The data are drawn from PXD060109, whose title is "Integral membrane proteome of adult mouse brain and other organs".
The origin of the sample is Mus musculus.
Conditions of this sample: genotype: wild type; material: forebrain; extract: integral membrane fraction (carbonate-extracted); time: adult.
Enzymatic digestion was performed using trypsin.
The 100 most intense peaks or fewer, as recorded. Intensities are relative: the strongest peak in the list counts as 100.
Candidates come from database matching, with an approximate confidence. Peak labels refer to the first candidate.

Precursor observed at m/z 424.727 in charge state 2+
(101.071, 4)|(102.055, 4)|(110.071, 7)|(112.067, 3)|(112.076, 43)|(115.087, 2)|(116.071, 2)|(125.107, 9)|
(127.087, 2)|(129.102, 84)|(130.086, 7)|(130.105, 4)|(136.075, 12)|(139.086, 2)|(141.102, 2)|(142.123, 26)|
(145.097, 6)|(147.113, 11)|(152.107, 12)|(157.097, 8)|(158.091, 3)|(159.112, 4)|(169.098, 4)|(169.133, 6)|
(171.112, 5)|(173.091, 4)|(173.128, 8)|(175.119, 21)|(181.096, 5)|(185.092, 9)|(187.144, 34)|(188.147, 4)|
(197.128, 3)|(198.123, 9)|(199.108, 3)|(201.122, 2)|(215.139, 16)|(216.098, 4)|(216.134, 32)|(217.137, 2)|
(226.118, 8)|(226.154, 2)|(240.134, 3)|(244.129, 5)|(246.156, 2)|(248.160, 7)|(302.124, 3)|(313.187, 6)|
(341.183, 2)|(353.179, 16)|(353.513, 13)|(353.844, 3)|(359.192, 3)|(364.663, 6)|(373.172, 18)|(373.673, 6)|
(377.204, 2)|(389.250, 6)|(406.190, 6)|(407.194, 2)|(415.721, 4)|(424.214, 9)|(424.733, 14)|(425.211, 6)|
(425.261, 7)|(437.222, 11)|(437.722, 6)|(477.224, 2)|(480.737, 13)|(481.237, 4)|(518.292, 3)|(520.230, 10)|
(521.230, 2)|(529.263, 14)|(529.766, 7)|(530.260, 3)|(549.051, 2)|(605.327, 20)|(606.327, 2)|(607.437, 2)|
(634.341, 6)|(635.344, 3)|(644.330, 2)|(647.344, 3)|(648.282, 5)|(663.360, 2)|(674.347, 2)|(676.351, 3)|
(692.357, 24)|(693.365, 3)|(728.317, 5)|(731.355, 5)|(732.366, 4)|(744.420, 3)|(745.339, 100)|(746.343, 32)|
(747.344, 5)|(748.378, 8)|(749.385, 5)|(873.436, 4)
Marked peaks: [(102.055, "imm E"), (129.102, "a1+"), (130.105, "a1+ M+1"), (157.097, "b1+"), (158.091, "y1-NH3+"), (175.119, "y1+"), (216.134, "a2+"), (217.137, "a2+ M+1"), (226.118, "b2-H2O+"), (244.129, "b2+"), (389.250, "y3+"), (415.721, "precursor-H2O++"), (518.292, "y4+"), (605.327, "y5+"), (606.327, "y5+ M+1"), (692.357, "y6+"), (693.365, "y6+ M+1")]
Call: [Formyl]-KSSETLR, probability 50% or K[Formyl]SSETLR, probability 35%
The site of the modification is ambiguous.
Organism: Mus musculus